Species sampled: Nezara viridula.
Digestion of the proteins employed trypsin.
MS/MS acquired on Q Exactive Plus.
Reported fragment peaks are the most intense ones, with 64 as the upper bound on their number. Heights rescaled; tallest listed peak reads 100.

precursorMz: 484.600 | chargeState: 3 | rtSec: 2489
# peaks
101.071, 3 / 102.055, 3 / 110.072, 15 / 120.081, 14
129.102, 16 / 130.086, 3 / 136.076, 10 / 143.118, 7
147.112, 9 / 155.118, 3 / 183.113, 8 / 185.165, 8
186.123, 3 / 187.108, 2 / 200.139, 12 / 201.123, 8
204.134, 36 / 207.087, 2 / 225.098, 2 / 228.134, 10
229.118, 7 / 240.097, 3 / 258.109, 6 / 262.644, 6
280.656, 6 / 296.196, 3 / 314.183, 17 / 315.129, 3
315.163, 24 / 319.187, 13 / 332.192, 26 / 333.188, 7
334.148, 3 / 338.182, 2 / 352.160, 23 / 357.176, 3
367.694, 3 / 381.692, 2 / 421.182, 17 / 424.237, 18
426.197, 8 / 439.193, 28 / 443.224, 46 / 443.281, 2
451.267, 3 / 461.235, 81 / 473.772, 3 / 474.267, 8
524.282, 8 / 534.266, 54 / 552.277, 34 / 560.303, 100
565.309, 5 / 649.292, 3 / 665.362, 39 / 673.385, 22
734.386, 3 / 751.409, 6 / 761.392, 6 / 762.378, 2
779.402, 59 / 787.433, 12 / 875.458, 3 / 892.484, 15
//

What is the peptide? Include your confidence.
DVHSILNIVEQGK (0.99)

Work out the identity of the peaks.
m/z 101.071: imm. Q
m/z 102.055: imm. E
m/z 110.072: imm. H
m/z 129.102: y1-H2O+
m/z 130.086: y1-NH3+
m/z 147.112: y1+
m/z 183.113: int SI-H2O
m/z 186.123: y2-H2O+
m/z 187.108: a2+
m/z 200.139: int LN-CO
m/z 201.123: int SI
m/z 204.134: y2+
m/z 207.087: int HS-H2O
m/z 225.098: int HS
m/z 228.134: int LN
m/z 229.118: int VE
m/z 240.097: int EQ-H2O
m/z 258.109: int EQ
m/z 280.656: y5++
m/z 314.183: y3-H2O+
m/z 315.129: int EQG
m/z 315.163: y3-NH3+
m/z 332.192: y3+
m/z 333.188: b6++
m/z 334.148: b3-H2O+
m/z 338.182: int HSI
m/z 352.160: b3+
m/z 357.176: int VEQ
m/z 381.692: b7-NH3++
m/z 421.182: b4-H2O+
m/z 439.193: b4+
m/z 443.224: y4-H2O+
m/z 451.267: int HSIL
m/z 461.235: y4+
m/z 524.282: a5+
m/z 534.266: b5-H2O+
m/z 552.277: b5+
m/z 560.303: y5+
m/z 665.362: b6+
m/z 673.385: y6+
m/z 751.409: a7+
m/z 761.392: b7-H2O+
m/z 762.378: b7-NH3+
m/z 779.402: b7+
m/z 787.433: y7+
m/z 875.458: b8-NH3+
m/z 892.484: b8+